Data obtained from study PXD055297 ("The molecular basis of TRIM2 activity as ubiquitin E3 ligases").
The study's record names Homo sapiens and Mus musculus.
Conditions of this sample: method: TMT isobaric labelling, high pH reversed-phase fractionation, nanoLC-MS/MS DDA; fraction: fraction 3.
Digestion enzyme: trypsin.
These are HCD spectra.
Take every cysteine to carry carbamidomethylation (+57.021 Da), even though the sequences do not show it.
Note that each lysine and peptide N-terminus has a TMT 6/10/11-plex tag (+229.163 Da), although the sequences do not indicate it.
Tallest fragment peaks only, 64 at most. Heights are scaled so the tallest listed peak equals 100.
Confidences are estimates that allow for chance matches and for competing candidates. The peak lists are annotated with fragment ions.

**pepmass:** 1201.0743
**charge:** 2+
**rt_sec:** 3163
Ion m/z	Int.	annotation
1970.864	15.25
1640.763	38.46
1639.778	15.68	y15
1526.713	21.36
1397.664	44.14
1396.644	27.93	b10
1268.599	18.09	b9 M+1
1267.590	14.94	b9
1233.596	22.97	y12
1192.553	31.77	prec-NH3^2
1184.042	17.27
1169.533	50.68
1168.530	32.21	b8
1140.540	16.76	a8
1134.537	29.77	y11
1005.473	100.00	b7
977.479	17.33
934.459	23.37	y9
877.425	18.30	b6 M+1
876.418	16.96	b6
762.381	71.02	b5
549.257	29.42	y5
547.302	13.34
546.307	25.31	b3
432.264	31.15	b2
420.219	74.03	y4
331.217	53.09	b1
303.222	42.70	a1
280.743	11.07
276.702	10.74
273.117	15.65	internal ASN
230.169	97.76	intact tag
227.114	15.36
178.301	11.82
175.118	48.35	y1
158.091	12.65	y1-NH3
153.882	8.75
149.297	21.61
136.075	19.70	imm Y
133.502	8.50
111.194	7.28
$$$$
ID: TTNTDNEYVEASNAIEASSR
ID confidence: 0.99
PTMs: only the fixed ones | Molecular formula: C95[13C]4H158N27[15N]O41 | Precursor error: +4.0 ppm | Matched intensity: 74% | Backbone bonds with an ion: 13 of 19 | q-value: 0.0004 | Source protein: Melanoma-associated antigen D1 (Tro, Q6DIC6) | Protein positions: 241-260 | Protein's organism: Mus musculus | Order not shown by the fragments: T4-D5, S12-I15, A17-S19